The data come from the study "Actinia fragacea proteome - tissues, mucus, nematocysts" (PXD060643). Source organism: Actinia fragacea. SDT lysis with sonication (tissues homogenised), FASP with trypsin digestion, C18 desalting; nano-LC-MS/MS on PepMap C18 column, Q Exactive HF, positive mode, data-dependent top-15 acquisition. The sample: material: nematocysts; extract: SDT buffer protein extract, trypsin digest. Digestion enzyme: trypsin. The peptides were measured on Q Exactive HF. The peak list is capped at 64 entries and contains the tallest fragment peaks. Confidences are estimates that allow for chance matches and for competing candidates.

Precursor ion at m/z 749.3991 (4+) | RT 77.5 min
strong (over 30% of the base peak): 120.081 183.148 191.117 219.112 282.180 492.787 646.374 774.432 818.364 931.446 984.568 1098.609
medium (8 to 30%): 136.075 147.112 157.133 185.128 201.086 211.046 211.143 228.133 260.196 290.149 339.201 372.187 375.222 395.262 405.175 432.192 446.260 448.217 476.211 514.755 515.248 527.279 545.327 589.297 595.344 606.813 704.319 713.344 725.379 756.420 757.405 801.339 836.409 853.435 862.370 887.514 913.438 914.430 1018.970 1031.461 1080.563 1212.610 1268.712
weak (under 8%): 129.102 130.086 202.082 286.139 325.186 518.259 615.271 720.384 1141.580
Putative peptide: AFADALDNIPLALAENSGLNPIQTVADIK
Probability: 0.99
Other possibilities: none
PTMs: none | Theoretical neutral mass: 2993.5710 Da | Share of listed intensity explained: 84% | Backbone bonds with an ion: 21 of 28 | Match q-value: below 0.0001 | Residues the ladder does not order: A1-F2, P10-L11, L13-S17, G18-L19
Ion assignments:
- 120.081: imm(F)
- 129.102: y(1)-H2O
- 130.086: y(1)-NH3
- 147.112: y(1)
- 157.133: AL-CO internal
- 183.148: IP-CO internal
- 185.128: AL internal
- 191.117: a(2)
- 201.086: AE internal
- 202.082: NS internal
- 211.143: IP internal
- 219.112: b(2)
- 228.133: NI internal
- 260.196: y(2)
- 282.180: PLA internal
- 286.139: VAD internal
- 290.149: b(3)
- 325.186: NIP internal
- 339.201: PIQ internal
- 372.187: NSGL internal
- 375.222: y(3)
- 395.262: IPLA internal
- 405.175: b(4)
- 446.260: y(4)
- 448.217: a(5)
- 476.211: b(5)
- 492.787: y(9)²⁺
- 545.327: y(5)
- 589.297: b(6)
- 595.344: PLALAE internal
- 646.374: y(6)
- 704.319: b(7)
- 756.420: y(7)-H2O
- 757.405: y(7)-NH3
- 774.432: y(7)
- 801.339: b(8)-NH3
- 818.364: b(8)
- 887.514: y(8)
- 913.438: b(9)-H2O
- 914.430: b(9)-NH3
- 931.446: b(9)
- 984.568: y(9)
- 1098.609: y(10)
- 1141.580: b(11)
- 1212.610: b(12)
- 1268.712: y(12)